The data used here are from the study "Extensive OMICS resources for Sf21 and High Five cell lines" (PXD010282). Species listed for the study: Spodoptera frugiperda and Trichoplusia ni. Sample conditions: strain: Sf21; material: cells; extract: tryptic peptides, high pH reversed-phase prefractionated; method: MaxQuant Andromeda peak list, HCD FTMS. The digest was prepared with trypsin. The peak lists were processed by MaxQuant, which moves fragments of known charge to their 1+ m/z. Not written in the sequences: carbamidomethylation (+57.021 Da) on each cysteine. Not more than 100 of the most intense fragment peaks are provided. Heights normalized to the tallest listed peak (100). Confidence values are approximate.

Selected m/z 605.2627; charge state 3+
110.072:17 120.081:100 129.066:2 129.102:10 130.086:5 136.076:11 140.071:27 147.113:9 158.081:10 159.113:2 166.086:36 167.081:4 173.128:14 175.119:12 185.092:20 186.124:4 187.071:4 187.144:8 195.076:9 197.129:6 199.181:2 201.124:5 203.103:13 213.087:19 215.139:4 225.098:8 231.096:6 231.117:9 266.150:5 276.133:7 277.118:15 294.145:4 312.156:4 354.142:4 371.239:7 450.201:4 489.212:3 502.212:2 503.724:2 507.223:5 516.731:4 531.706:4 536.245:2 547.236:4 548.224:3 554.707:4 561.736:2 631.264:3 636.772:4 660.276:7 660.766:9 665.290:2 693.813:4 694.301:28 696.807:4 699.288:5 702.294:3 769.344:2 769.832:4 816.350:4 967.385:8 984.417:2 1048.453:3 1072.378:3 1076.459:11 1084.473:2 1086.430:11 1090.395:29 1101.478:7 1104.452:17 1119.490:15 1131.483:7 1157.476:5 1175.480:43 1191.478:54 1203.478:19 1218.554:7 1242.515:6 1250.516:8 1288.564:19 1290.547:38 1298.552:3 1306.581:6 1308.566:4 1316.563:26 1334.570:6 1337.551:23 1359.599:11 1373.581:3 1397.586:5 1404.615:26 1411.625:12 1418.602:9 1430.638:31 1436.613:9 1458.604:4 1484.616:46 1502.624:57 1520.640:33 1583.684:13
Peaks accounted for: [(110.07, "immonium H"), (120.08, "immonium F"), (166.09, "y1"), (173.13, "int(TV-CO)"), (187.07, "int(AD)"), (201.12, "int(TV)"), (203.10, "a2"), (213.09, "b2-H2O"), (225.10, "int(SH)"), (231.10, "b2"), (276.13, "y2-H2O"), (277.12, "y2-NH3"), (294.15, "y2"), (312.16, "b3-H2O"), (536.25, "b5-H2O"), (554.71, "b9^2+"), (694.30, "b12-H2O^2+"), (699.29, "y11^2+"), (1090.40, "b9-H2O"), (1203.48, "b10-H2O"), (1242.52, "y10-H2O"), (1306.58, "a11"), (1316.56, "b11-H2O"), (1334.57, "b11"), (1397.59, "y11"), (1484.62, "y12"), (1502.62, "b13-H2O"), (1520.64, "b13"), (1583.68, "y13")]
Candidates, best first:
* ETVSHEICNLLADQF with a calcium ion in place of two protons (+37.947 Da) (unlocalised) [90%]
Observed mass: 1812.766 Da